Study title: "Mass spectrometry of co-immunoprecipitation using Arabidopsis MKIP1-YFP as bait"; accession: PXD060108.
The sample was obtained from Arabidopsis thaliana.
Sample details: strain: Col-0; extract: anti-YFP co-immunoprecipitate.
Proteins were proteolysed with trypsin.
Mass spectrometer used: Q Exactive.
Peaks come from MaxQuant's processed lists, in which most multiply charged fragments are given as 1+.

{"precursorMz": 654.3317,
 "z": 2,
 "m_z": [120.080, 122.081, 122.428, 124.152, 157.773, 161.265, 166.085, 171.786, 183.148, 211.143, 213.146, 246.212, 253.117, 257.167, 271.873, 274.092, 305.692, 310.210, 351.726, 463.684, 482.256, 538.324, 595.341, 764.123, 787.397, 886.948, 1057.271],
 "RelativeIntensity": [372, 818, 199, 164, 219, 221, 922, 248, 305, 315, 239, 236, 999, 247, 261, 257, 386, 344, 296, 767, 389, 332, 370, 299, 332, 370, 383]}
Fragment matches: 120.080 is imm(F), 166.085 is y1, 253.117 is y2, 310.210 is int PLV, 538.324 is b5, 595.341 is b6
Possible peptides: {"IDPLVGDLMTSF": "80%"}
Precursor neutral mass: 1306.649 Da